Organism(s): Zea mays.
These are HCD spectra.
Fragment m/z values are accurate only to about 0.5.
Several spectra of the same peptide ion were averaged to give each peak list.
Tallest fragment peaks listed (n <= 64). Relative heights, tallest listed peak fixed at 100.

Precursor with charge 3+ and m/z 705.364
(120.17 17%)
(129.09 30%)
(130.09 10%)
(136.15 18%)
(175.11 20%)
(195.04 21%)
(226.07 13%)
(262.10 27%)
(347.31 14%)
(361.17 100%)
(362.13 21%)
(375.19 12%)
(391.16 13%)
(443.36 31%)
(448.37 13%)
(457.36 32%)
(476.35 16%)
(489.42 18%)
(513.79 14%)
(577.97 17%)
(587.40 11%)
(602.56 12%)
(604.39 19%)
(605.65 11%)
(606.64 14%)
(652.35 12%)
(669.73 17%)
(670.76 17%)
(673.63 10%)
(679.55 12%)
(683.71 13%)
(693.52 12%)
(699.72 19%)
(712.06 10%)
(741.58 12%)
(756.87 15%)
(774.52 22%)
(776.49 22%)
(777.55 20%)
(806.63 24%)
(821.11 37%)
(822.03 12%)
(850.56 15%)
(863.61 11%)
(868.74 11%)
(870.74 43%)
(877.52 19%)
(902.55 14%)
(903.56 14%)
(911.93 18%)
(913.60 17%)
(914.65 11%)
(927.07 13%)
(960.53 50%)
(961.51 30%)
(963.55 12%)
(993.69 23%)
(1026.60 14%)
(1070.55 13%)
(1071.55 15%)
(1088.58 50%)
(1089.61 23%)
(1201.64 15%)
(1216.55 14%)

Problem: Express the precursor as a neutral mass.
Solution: Applying (m/z − 1.00728) × 3 yields 2113.070 Da.

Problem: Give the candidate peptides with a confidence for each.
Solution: KGGFIVSSHLQGEAVQDWR
ID confidence: firm

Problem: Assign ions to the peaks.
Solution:
120.17	imm(F)
175.11	y1
361.17	y2
362.13	y2 13C
457.36	b9 2+
476.35	y3
513.79	b10 2+
577.97	b11 2+
602.56	b6
604.39	y4
606.64	b12 2+
699.72	precursor-H2O 3+
756.87	y13 2+
774.52	y6
776.49	b8
806.63	y14 2+
868.74	b17-H2O 2+
877.52	b17 2+
913.60	b9
914.65	b9 13C
960.53	y8
961.51	y8 13C
993.69	y18 2+
1026.60	b10
1070.55	y9-H2O
1071.55	y9-NH3
1088.58	y9
1089.61	y9 13C
1201.64	y10